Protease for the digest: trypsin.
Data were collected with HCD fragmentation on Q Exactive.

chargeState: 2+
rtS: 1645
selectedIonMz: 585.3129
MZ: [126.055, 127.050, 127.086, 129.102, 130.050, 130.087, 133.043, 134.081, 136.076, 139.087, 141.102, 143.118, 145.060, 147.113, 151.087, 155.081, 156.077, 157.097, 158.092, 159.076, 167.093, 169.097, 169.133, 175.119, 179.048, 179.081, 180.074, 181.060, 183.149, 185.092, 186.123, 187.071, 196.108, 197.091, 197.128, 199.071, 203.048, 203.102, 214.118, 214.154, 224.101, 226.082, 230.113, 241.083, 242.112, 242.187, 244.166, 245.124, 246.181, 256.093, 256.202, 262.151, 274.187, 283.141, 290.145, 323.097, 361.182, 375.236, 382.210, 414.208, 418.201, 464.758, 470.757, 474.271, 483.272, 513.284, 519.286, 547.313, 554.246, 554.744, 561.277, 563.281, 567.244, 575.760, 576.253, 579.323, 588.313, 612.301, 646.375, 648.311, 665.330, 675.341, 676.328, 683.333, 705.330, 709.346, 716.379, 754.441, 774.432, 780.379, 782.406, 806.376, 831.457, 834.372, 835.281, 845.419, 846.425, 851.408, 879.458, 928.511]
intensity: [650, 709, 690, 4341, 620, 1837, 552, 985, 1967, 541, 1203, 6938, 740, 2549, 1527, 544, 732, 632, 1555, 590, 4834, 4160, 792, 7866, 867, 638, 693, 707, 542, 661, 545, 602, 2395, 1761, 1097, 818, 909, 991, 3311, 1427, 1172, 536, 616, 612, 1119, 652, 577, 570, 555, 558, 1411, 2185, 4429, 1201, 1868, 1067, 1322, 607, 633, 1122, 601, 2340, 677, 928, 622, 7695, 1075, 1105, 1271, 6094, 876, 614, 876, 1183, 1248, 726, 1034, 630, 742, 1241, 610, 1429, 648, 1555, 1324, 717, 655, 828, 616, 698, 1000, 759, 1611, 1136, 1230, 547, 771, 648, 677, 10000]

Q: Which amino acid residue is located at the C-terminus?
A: Lysine, symbol K.

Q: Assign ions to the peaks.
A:
147.113	y1 +K
246.181	y2 +V
547.313	y5 +TEA
646.375	y6 +V
774.432	y7 +Q
831.457	y8 +G
928.511	y9 +P
464.758	y9²⁺
513.284	y10²⁺ +P
145.060	b1 +[Carbamidomethyl]-S
242.112	b2 +P
129.102	y1-H2O
130.087	y1-NH3
224.101	b2-H2O
214.118	a2
283.141	internal PGQ
382.210	internal PGQV
612.301	internal PGQVTE

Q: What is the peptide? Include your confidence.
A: [Carbamidomethyl]-SPPGQVTEAVK, strong, 85%